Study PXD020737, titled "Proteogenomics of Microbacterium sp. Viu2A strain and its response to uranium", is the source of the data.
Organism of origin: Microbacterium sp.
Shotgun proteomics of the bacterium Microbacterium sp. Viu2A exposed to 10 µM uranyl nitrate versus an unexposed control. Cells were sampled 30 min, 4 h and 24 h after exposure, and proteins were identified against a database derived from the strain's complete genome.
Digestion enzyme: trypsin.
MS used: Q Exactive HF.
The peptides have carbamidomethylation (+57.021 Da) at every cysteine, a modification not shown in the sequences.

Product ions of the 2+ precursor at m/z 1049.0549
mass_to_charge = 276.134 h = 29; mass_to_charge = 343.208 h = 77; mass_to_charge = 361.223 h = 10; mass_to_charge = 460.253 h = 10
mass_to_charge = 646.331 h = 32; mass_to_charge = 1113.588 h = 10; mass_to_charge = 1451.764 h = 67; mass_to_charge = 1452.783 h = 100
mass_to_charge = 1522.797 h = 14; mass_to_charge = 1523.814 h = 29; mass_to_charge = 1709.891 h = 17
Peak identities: 343.208 (y(3)), 1451.764 (y(13)), 1522.797 (y(14)), 276.134 (b(3)), 646.331 (b(6))
Call: AGFIWAPEILDIIEADPAR
Certainty: 0.60
Lower-ranked matches: other - 0.40
Precursor neutral mass: 2096.095 Da